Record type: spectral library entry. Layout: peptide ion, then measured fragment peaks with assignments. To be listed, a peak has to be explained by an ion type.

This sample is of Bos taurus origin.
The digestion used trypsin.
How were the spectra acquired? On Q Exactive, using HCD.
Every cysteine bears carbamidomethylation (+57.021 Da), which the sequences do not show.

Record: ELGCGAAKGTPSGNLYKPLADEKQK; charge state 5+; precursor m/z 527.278
m/z 928.513 | I 999 | id y8
m/z 215.139 | I 633 | id a2
m/z 225.123 | I 445 | id b2-H2O
m/z 563.642 | I 423 | id y15 3+ 13C
m/z 464.761 | I 316 | id y8 2+
m/z 725.393 | I 302 | id y21 3+ 13C
m/z 563.305 | I 292 | id y15 3+
m/z 258.144 | I 282 | id y2-NH3
m/z 718.374 | I 272 | id y6
m/z 257.653 | I 219 | id y4-H2O 2+
m/z 257.161 | I 217 | id y2-H2O
m/z 532.314 | I 189 | id y4
m/z 397.211 | I 182 | id PLAD internal
m/z 725.064 | I 167 | id y21 3+
m/z 610.340 | I 165 | id y10 2+
m/z 356.157 | I 159 | id PSGN internal
m/z 654.347 | I 157 | id PLADEK internal
m/z 844.457 | I 156 | id y15 2+
m/z 647.335 | I 152 | id y5
m/z 1056.605 | I 149 | id y9
m/z 499.198 | I 140 | id b5-H2O
m/z 795.931 | I 136 | id y14 2+
m/z 403.268 | I 134 | id y3
m/z 266.658 | I 123 | id y4 2+
m/z 570.229 | I 119 | id b6-H2O
m/z 831.458 | I 119 | id y7
m/z 469.242 | I 111 | id PSGNL internal
m/z 826.383 | I 111 | id b9-H2O
m/z 275.172 | I 110 | id y2
m/z 259.105 | I 110 | id SGN internal
m/z 285.157 | I 109 | id GNL internal
m/z 282.182 | I 107 | id PLA internal
Assignment confidence: high, 99%

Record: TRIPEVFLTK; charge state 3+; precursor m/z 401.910
m/z 120.081 | I 999 | id imm F
m/z 597.337 | I 646 | id b5
m/z 371.241 | I 617 | id b3
m/z 248.161 | I 524 | id y2
m/z 258.157 | I 488 | id b2
m/z 241.130 | I 418 | id b2-NH3
m/z 86.097 | I 386 | id imm L/I
m/z 147.113 | I 347 | id y1
m/z 129.103 | I 316 | id y1-H2O
m/z 84.082 | I 310 | id imm K-NH3
m/z 569.342 | I 276 | id a5
m/z 508.313 | I 220 | id y4
m/z 233.165 | I 209 | id FL-CO internal
m/z 130.087 | I 200 | id y1-NH3
m/z 361.245 | I 199 | id y3
m/z 343.245 | I 188 | id a3
m/z 230.150 | I 137 | id y2-H2O
m/z 261.160 | I 106 | id FL internal
m/z 227.103 | I 102 | id PE internal
m/z 247.144 | I 95 | id VF internal
m/z 219.150 | I 91 | id VF-CO internal
m/z 199.109 | I 88 | id PE-CO internal
m/z 696.405 | I 64 | id b6
m/z 607.381 | I 63 | id y5
m/z 668.406 | I 60 | id a6
m/z 187.145 | I 53 | id LT-CO internal
m/z 215.139 | I 49 | id LT internal
m/z 84.045 | I 49 | id imm E-H2O
m/z 353.229 | I 34 | id b3-H2O
m/z 234.651 | I 33 | id b4 2+
m/z 254.660 | I 32 | id y4 2+
m/z 101.108 | I 28 | id imm K
m/z 112.088 | I 27 | id imm R-NH3
m/z 354.215 | I 26 | id b3-NH3
m/z 362.206 | I 24 | id FLT internal
m/z 186.124 | I 23 | id b3 2+
m/z 718.417 | I 21 | id y6-H2O
m/z 360.227 | I 19 | id VFL internal
m/z 490.300 | I 18 | id y4-H2O
m/z 340.188 | I 17 | id IPE internal
m/z 231.134 | I 16 | id y2-NH3
Assignment confidence: high, 99%

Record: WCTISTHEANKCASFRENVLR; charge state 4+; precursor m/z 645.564
m/z 847.430 | I 999 | id y14 2+
m/z 782.902 | I 868 | id y13 2+
m/z 1009.992 | I 807 | id y17 2+
m/z 745.045 | I 685 | id y19 3+
m/z 610.971 | I 682 | id y15 3+
m/z 187.145 | I 682 | id TI-CO internal
m/z 626.318 | I 631 | id y10 2+
m/z 673.667 | I 610 | id y17 3+
m/z 798.720 | I 576 | id y20 3+ 13C
m/z 747.387 | I 556 | id y12 2+
m/z 915.963 | I 508 | id y15 2+
m/z 642.056 | I 363 | id p-NH3 4+ 13C3
m/z 262.086 | I 360 | id CT internal
m/z 798.386 | I 322 | id y20 3+
m/z 244.076 | I 312 | id CT-H2O internal
m/z 641.557 | I 303 | id p-NH3 4+ 13C
m/z 641.807 | I 283 | id p-NH3 4+ 13C2
m/z 711.368 | I 279 | id y18 3+
m/z 641.309 | I 265 | id p-NH3 4+
m/z 347.116 | I 265 | id b2
m/z 966.486 | I 250 | id y16 2+
m/z 215.140 | I 232 | id TI internal
m/z 1001.487 | I 227 | id y17-NH3 2+
m/z 546.300 | I 225 | id y9 2+
m/z 319.123 | I 224 | id a2
m/z 234.091 | I 194 | id CT-CO internal
m/z 326.146 | I 193 | id STH internal
m/z 501.312 | I 186 | id y4
m/z 267.109 | I 176 | id HE internal
m/z 957.967 | I 174 | id y16-NH3 2+
m/z 510.785 | I 161 | id y8 2+
m/z 838.906 | I 158 | id y14-NH3 2+
m/z 838.415 | I 156 | id y14-H2O 2+
m/z 239.114 | I 152 | id TH internal
m/z 648.290 | I 141 | id b5
Assignment confidence: high, 99%

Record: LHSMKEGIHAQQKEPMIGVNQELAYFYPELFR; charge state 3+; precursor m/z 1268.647
m/z 1845.930 | I 999 | id b16
m/z 1134.571 | I 971 | id y8
m/z 1205.603 | I 879 | id y9
m/z 661.367 | I 752 | id y5
m/z 1689.835 | I 617 | id y13
m/z 971.512 | I 581 | id y7
m/z 1318.687 | I 549 | id y10
m/z 809.416 | I 496 | id b14 2+
m/z 1448.722 | I 478 | id y11 13C
m/z 2187.081 | I 445 | id y18
m/z 1243.600 | I 432 | id b22 2+
m/z 1447.727 | I 409 | id y11
m/z 979.996 | I 406 | id b17 2+
m/z 1033.526 | I 406 | id b9
m/z 1618.807 | I 401 | id b14 13C
m/z 1575.804 | I 390 | id y12
m/z 1600.820 | I 361 | id b14-NH3
m/z 1617.803 | I 346 | id b14
m/z 435.275 | I 339 | id y3
m/z 1179.082 | I 324 | id b21 2+
m/z 744.892 | I 323 | id b13 2+
m/z 338.182 | I 321 | id b3
m/z 1170.579 | I 321 | id b21-NH3 2+
m/z 1262.955 | I 305 | id p-NH3 3+
m/z 824.420 | I 281 | id y6
Assignment confidence: high, 99%

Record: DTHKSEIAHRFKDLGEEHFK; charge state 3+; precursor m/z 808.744
m/z 971.993 | I 999 | id y16 2+
m/z 1036.539 | I 937 | id y17 2+ 13C
m/z 1036.043 | I 670 | id y17 2+
m/z 354.141 | I 519 | id b3
m/z 294.181 | I 478 | id y2
m/z 736.716 | I 405 | id y18 3+
m/z 963.483 | I 392 | id y16-NH3 2+
m/z 859.433 | I 340 | id y7
m/z 266.161 | I 335 | id HK internal
m/z 802.741 | I 319 | id p-H2O 3+
m/z 336.129 | I 316 | id b3-H2O
m/z 482.236 | I 315 | id b4
m/z 431.239 | I 300 | id y3
m/z 962.986 | I 247 | id y16-H2O 2+
m/z 239.114 | I 242 | id TH internal
m/z 770.403 | I 226 | id y19 3+
m/z 997.494 | I 220 | id b17 2+
m/z 1066.023 | I 208 | id b18 2+
m/z 560.282 | I 189 | id y4
m/z 1084.540 | I 176 | id y9-H2O
m/z 863.954 | I 166 | id y14 2+
m/z 928.980 | I 163 | id y15 2+ 13C
m/z 285.136 | I 155 | id b5 2+
m/z 974.467 | I 142 | id y8
m/z 783.394 | I 137 | id b13 2+
m/z 932.969 | I 127 | id b16 2+
m/z 928.476 | I 125 | id y15 2+
m/z 267.109 | I 118 | id EH internal
m/z 771.894 | I 110 | id y12 2+
m/z 569.267 | I 98 | id b5
m/z 1104.568 | I 97 | id y18 2+
m/z 988.982 | I 89 | id b17-NH3 2+
m/z 698.309 | I 83 | id b6
Assignment confidence: high, 99%